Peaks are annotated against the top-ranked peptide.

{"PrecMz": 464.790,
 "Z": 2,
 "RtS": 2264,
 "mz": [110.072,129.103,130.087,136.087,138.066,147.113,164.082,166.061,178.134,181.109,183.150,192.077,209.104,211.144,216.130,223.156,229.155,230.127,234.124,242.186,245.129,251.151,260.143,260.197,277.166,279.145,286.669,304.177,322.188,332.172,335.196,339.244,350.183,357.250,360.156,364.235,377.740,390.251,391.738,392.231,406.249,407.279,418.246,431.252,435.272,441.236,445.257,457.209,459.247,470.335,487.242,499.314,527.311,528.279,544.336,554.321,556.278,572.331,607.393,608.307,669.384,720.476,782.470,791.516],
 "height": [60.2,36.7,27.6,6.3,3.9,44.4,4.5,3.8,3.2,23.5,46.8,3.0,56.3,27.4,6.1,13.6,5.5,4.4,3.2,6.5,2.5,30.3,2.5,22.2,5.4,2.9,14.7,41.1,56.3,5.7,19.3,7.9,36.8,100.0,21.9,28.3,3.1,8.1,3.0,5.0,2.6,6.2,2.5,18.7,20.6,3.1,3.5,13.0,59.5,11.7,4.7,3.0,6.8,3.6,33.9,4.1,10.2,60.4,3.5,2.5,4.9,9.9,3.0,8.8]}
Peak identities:
110.072,Imm-H
129.103,y1-H2O
130.087,y1-NH3
147.113,y1
181.109,a2
183.150,internal IP-CO
209.104,b2
211.144,internal IP
223.156,internal LH-CO
230.127,b4++
242.186,y2-H2O
251.151,internal LH
260.197,y2
286.669,b5++
304.177,b3-H2O
322.188,b3
335.196,b6++
357.250,y3
364.235,internal LHI
391.738,b7++
431.252,a4
435.272,internal ALHI
441.236,b4-H2O
459.247,b4
470.335,y4
544.336,a5
554.321,b5-H2O
572.331,b5
607.393,y5
669.384,b6
720.476,y6
782.470,b7
791.516,y7
Top candidate: HALHIPLK [99%]
PTMs: none; Molecular formula: C44H73N13O9; Share of listed intensity explained: 82%; Bond coverage: 7 of 7; Source protein: Adenylyltransferase and sulfurtransferase MOCS3 (MOCS3, O95396); Residues: 369-376; Protein's organism: Homo sapiens

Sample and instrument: This one is from Homo sapiens. Fragmentation by HCD.